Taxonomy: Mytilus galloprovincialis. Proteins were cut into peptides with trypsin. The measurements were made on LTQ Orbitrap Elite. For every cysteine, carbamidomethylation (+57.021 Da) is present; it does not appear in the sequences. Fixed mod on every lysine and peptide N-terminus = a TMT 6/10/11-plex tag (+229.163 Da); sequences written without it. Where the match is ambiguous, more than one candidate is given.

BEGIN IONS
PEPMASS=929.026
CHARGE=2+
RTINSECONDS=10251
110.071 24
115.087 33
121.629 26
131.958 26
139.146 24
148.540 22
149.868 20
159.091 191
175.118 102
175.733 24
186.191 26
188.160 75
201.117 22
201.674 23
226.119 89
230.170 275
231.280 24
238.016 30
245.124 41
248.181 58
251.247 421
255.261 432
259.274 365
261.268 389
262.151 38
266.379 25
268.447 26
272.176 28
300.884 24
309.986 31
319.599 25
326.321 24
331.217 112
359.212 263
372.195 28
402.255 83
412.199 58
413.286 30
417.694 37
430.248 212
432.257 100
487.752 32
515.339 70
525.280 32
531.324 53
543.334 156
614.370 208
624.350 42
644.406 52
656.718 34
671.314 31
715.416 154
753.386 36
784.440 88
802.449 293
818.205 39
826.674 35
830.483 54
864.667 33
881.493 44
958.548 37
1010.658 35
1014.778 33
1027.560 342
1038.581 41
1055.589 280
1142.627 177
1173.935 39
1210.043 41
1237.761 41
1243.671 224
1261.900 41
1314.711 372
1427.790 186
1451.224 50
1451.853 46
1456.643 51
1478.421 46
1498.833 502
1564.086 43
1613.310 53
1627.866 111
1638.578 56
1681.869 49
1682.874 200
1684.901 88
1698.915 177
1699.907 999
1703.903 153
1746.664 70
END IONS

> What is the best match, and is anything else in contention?
EALATSPQWLVGLSR [almost certain]

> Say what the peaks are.
y1 175.12
y2 262.15
y4 432.26
y5 531.32
y6 644.41
y7 830.48
y8 958.55
y9 1055.59
y10 1142.63
y11 1243.67
y12 1314.71
y13 1427.79
y14 1498.83
b1 359.21
b2 430.25
b3 543.33
b4 614.37
b5 715.42
b6 802.45
b8 1027.56
y2-NH3 245.12
y9-NH3 1038.58
b6-H2O 784.44
b7-H2O 881.49
a1 331.22
a2 402.26
a3 515.34
int. PQ 226.12
int. PQW 412.20
int. PQWL 525.28
int. PQWLV 624.35
imm. W 159.09
intact tag 230.17